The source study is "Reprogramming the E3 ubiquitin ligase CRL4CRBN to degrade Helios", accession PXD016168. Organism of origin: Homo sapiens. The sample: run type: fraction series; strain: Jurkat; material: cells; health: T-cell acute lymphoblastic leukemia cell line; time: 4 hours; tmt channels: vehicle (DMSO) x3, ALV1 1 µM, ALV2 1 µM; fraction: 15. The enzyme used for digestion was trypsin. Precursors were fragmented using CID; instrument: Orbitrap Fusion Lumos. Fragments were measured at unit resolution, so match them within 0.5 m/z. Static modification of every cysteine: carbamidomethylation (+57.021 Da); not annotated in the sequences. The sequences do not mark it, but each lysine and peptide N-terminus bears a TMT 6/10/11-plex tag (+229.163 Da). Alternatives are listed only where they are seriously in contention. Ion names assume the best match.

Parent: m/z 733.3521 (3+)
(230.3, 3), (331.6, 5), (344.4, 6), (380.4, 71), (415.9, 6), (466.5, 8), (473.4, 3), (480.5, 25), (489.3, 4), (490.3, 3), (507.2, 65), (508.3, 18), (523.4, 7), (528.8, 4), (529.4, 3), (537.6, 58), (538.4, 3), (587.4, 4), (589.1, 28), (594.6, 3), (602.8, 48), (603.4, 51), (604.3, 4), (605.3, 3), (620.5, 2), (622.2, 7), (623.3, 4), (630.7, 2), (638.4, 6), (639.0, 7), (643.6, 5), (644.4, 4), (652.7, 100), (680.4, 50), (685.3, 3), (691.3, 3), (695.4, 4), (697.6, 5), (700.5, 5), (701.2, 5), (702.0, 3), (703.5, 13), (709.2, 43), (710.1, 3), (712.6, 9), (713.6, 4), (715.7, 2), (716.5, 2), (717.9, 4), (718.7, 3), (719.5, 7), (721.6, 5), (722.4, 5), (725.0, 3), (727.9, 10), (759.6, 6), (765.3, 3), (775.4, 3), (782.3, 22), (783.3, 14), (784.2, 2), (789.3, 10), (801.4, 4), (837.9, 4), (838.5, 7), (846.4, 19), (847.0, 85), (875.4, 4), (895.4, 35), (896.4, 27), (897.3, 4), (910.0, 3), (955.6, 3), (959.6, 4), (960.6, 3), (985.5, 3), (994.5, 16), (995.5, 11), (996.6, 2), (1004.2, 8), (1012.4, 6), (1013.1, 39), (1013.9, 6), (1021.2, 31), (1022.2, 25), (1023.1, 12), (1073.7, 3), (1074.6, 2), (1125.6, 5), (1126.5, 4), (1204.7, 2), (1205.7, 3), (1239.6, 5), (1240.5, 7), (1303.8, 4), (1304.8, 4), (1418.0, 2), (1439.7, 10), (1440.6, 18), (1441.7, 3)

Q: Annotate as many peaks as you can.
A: y4 = 507.2, y5 +D = 622.2, y6 +C = 782.3, y7 +L = 895.4, y8 +V = 994.5, y9 +M = 1125.6, y10 +N = 1239.6, y10²⁺ = 620.5, y12 +AE = 1439.7, b1 +K = 587.4, b3 +GD = 759.6, b3²⁺ = 380.4, b5 +AE = 959.6, b5²⁺ = 480.5, b6 +N = 1073.7, b6²⁺ = 537.6, b7 +M = 1204.7, b7²⁺ = 602.8, b8 +V = 1303.8, b8²⁺ = 652.7, b9²⁺ +L = 709.2, b10²⁺ +C = 789.3, b11²⁺ +D = 846.4, y4 M+1 = 508.3, y6 M+1 = 783.3, b5 M+1 = 960.6, y8 M+1 = 995.5, b6 M+1 = 1074.6, y9 M+1 = 1126.5

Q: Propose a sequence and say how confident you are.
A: KGDAENMVLCDGCDR, 99%

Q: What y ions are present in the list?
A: y4, y5, y6, y7, y8, y9, y10 and y12.

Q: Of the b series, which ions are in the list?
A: b1, b3, b5, b6, b7, b8, b9, b10 and b11.

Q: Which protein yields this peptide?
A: Bromodomain adjacent to zinc finger domain protein 1A (BAZ1A, Q9NRL2), residues 1157 to 1171.

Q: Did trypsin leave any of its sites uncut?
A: Uncut after K1; total 1.